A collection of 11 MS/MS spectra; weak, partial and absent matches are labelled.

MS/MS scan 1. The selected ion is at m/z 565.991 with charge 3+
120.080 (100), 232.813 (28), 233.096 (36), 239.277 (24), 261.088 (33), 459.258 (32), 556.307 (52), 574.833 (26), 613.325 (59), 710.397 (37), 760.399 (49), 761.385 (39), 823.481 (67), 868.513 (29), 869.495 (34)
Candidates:
1) KPWQGILLFGPPGTGK, good
Share of listed intensity explained: 61%
Order taken from the database: K1-I6, P12-K16
Ion assignments: 459.258: y5 | 556.307: y6 | 613.325: y7 | 760.399: y8 | 710.397: b6 | 823.481: b7 | 120.080: imm. F

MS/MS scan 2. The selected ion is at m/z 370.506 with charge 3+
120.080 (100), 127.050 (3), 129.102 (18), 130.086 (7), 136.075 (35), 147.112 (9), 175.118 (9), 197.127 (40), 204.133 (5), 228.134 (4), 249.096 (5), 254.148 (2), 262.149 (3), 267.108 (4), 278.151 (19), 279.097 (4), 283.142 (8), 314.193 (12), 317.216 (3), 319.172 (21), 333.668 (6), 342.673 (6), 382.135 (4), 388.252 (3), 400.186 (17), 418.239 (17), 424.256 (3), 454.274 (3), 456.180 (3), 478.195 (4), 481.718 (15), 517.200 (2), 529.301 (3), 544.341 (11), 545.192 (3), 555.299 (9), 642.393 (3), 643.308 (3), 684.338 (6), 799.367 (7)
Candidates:
1) FYDEHVGSR, firm
Share of listed intensity explained: 68%
Order taken from the database: none
Ion assignments: 175.118: y1 | 262.149: y2 | 319.172: y3 | 418.239: y4 | 555.299: y5 | 278.151: y5²⁺ | 684.338: y6 | 342.673: y6²⁺ | 799.367: y7 | 400.186: y7²⁺ | 481.718: y8²⁺ | 333.668: y6-H2O²⁺ | 283.142: a2 | 249.096: int. EH-H2O | 267.108: int. EH | 279.097: int. YD | 382.135: int. DEH | 545.192: int. YDEH | 120.080: imm. F | 136.075: imm. Y

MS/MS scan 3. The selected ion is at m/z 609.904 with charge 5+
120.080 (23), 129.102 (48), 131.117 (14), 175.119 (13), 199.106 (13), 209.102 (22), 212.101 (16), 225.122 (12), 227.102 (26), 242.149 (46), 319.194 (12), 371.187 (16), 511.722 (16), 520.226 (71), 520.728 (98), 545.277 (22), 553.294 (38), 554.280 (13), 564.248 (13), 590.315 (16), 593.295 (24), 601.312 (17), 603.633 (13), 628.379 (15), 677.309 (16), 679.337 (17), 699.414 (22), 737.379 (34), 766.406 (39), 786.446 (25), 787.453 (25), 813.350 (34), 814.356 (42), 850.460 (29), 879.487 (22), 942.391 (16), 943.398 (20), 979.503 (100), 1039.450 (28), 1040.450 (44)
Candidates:
1) AHIEDLLAEHKEEM(ox)NAM(ox)NLAVAHSLAR, tentative
Ion assignments: 175.119: y1 | 209.102: b2 | 679.337: b6

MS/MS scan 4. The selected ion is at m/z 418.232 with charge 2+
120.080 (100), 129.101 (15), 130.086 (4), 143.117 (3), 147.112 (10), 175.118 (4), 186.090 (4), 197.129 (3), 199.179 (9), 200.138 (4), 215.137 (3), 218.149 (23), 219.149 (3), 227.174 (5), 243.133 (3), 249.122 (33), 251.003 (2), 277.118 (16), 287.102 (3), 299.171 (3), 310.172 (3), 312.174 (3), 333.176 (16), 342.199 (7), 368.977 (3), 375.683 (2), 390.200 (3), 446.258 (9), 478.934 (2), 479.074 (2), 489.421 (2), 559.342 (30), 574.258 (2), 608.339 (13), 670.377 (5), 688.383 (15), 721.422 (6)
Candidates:
1) FELIDAK, firm
Share of listed intensity explained: 84%
Order taken from the database: none
Ion assignments: 147.112: y1 | 218.149: y2 | 333.176: y3 | 446.258: y4 | 559.342: y5 | 688.383: y6 | 277.118: b2 | 390.200: b3 | 129.101: y1-H2O | 130.086: y1-NH3 | 200.138: y2-H2O | 670.377: y6-H2O | 249.122: a2 | 199.179: int. LI-CO | 215.137: int. EL-CO | 227.174: int. LI | 243.133: int. EL | 342.199: int. LID | 120.080: imm. F | 219.149: y2+i

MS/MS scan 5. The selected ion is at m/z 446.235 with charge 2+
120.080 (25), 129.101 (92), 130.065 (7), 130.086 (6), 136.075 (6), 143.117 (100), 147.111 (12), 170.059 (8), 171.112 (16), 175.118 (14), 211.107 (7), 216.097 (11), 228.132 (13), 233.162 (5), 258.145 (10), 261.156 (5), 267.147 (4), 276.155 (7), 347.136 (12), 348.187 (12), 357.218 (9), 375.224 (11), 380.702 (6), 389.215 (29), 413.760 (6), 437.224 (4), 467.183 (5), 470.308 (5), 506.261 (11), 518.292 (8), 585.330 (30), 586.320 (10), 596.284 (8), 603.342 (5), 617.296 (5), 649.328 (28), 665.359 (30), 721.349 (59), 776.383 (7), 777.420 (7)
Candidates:
1) GISQMVEK, firm
Share of listed intensity explained: 54%
Order taken from the database: G1-I2
Ion assignments: 147.111: y1 | 276.155: y2 | 375.224: y3 | 506.261: y4 | 721.349: y6 | 171.112: b2 | 258.145: b3 | 129.101: y1-H2O | 130.086: y1-NH3 | 357.218: y3-H2O | 617.296: y5-NH3 | 143.117: a2 | 437.224: p-H2O²⁺ | 347.136: int. SQM

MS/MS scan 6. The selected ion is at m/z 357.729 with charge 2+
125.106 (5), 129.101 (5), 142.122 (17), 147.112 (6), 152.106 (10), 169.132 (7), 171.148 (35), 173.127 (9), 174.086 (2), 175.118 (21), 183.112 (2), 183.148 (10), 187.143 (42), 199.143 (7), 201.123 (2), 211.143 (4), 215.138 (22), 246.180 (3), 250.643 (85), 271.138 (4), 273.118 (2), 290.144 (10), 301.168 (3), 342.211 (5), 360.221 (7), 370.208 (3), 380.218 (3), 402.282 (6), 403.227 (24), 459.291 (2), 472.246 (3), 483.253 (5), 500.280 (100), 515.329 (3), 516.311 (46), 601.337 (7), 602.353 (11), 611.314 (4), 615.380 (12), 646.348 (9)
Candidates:
1) VVGVGGVK, firm
Share of listed intensity explained: 24%
Order taken from the database: none
Ion assignments: 147.112: y1 | 246.180: y2 | 360.221: y4 | 459.291: y5 | 516.311: y6 | 615.380: y7 | 199.143: b2 | 129.101: y1-H2O | 342.211: y4-H2O | 171.148: a2 | 271.138: int. GVGG

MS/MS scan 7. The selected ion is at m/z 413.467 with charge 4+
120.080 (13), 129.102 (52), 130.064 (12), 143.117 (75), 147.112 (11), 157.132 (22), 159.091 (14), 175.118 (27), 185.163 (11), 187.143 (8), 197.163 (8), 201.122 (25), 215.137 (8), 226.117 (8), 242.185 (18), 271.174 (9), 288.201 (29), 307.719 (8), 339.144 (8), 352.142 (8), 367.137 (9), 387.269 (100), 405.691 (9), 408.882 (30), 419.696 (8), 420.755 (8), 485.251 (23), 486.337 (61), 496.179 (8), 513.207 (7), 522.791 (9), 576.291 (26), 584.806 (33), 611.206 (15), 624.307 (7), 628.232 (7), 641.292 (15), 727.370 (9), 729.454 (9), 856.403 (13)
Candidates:
1) GLDLTDKVANPNHEK, tentative
Ion assignments: 147.112: y1 | 624.307: y5 | 576.291: y10²⁺ | 129.102: y1-H2O | 143.117: a2

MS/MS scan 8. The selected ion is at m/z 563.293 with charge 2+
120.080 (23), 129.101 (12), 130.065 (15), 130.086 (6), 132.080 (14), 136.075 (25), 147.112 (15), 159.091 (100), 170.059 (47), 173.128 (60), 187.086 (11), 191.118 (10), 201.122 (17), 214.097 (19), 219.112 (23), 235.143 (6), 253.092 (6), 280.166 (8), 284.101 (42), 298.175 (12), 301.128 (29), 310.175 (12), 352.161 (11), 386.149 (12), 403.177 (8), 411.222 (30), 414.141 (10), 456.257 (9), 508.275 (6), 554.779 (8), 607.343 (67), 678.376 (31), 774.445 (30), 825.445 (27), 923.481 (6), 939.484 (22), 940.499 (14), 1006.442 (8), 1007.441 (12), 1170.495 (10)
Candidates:
1) WNFAPVTYK, firm
Share of listed intensity explained: 69%
Order taken from the database: P5-V6
Ion assignments: 147.112: y1 | 310.175: y2 | 411.222: y3 | 607.343: y5 | 678.376: y6 | 825.445: y7 | 939.484: y8 | 301.128: b2 | 129.101: y1-H2O | 130.086: y1-NH3 | 284.101: b2-NH3 | 554.779: p-NH3²⁺ | 173.128: int. VT-CO | 191.118: int. FA-CO | 201.122: int. VT | 219.112: int. FA | 280.166: int. PVT-H2O | 298.175: int. PVT | 120.080: imm. F | 136.075: imm. Y | 159.091: imm. W

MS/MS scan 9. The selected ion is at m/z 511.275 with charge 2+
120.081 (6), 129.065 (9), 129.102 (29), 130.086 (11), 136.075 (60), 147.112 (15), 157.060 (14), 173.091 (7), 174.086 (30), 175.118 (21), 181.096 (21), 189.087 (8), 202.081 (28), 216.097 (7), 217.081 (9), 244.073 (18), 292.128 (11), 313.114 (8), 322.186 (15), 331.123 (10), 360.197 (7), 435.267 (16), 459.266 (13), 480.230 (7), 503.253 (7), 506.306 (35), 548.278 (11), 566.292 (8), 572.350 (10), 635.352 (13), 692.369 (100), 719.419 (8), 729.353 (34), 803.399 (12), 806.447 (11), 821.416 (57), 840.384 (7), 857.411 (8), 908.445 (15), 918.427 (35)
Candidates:
1) TNSFIVAGGR, good
Share of listed intensity explained: 11%
Order taken from the database: T1-N2, A7-G9
Ion assignments: 175.118: y1 | 360.197: y4 | 459.266: y5 | 572.350: y6 | 719.419: y7 | 806.447: y8 | 216.097: b2 | 120.081: imm. F

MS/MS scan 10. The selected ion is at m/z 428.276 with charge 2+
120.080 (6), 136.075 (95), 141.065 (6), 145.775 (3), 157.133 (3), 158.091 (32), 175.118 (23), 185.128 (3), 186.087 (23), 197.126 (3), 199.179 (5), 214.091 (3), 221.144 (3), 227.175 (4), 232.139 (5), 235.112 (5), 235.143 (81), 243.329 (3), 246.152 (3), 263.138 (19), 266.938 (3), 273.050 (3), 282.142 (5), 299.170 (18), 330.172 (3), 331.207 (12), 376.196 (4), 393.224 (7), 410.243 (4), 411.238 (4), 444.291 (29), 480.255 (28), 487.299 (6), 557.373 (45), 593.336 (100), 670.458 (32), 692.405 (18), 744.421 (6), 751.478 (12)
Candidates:
1) NALLLVGR, firm
Share of listed intensity explained: 33%
Order taken from the database: N1-A2
Ion assignments: 175.118: y1 | 232.139: y2 | 331.207: y3 | 444.291: y4 | 557.373: y5 | 670.458: y6 | 186.087: b2 | 299.170: b3 | 282.142: b3-NH3 | 158.091: a2

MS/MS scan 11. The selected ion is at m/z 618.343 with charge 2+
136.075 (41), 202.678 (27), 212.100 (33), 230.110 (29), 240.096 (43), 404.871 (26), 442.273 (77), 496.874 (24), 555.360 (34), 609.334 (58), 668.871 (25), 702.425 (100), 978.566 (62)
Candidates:
1) QEYIFLPIGR, good
Share of listed intensity explained: 77%
Order taken from the database: Q1-E2, Y3-I4, P7-R10
Ion assignments: 442.273: y4 | 555.360: y5 | 702.425: y6 | 978.566: y8 | 240.096: b2-H2O | 230.110: a2 | 609.334: p-H2O²⁺ | 136.075: imm. Y

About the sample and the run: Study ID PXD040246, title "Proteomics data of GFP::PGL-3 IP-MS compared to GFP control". Species: Caenorhabditis elegans. The protease here was trypsin. Instrument = Orbitrap Exploris 480; fragmentation = HCD.